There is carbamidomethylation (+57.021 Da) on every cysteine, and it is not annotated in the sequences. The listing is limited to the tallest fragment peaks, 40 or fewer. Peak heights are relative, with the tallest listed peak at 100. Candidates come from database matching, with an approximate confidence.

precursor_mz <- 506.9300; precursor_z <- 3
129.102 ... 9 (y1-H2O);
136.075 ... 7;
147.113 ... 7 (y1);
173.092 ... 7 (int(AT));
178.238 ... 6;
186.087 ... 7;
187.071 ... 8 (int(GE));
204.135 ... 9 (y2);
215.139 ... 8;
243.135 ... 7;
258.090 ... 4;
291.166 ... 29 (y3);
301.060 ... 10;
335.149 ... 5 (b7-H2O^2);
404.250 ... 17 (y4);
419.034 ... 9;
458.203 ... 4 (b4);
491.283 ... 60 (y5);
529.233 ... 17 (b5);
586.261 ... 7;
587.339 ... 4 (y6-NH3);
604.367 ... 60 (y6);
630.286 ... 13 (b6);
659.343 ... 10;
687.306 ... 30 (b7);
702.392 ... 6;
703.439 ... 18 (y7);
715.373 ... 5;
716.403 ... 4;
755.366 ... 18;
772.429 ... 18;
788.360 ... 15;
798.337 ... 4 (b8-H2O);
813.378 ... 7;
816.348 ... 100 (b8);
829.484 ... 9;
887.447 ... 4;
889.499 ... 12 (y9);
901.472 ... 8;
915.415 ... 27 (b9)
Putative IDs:
1) GRDEATGEVLSLSGK (99%)
Molecular formula: C62H107N19O25
Monoisotopic mass: 1517.7686 Da
Precursor mass error: -0.2 ppm
Backbone bonds with an ion: 11 of 14
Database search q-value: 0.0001
Residues whose order the peaks leave open: G1-E4

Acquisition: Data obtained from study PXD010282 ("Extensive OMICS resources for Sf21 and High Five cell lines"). Species in the dataset: Spodoptera frugiperda and Trichoplusia ni. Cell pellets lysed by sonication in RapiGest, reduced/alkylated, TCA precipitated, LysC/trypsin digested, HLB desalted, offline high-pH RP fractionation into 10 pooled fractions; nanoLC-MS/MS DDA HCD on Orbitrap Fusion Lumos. Sample conditions: strain: High Five; material: cells; extract: tryptic peptides, high pH reversed-phase prefractionated; method: MaxQuant Andromeda peak list, HCD FTMS. Cleavage enzyme: trypsin. Note that fragments of known charge are reported as if singly charged.